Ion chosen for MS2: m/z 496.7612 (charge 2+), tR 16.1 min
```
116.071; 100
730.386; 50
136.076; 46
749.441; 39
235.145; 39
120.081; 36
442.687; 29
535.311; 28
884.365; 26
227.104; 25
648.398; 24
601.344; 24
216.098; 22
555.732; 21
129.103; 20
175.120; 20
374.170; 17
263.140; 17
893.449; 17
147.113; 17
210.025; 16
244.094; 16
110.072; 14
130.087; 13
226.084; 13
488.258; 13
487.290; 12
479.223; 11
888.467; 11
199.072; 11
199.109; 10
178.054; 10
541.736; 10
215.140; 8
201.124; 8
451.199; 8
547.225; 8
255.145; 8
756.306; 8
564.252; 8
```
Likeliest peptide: VYELQANR
Confidence: secure
PTMs: none
Formula: C43H69N13O14
Calculated monoisotopic mass: 991.5087 Da
Precursor error: -0.9 ppm
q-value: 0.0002
Taxon: Danio rerio
Measured neutral mass: 991.508 Da
Order not fixed by the main ion series: Q5-N7
Identified fragments: 136.076 imm Y, 175.120 y1, 235.145 a2, 263.140 b2, 374.170 b3-H2O, 488.258 y4, 601.344 y5, 730.386 y6, 893.449 y7

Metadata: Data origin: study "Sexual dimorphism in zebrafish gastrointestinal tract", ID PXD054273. The sample analysed here came from Danio rerio. Experimental condition: material: gastrointestinal tract. The digesting enzyme was trypsin. MS2 spectra: HCD, acquired on Q Exactive HF.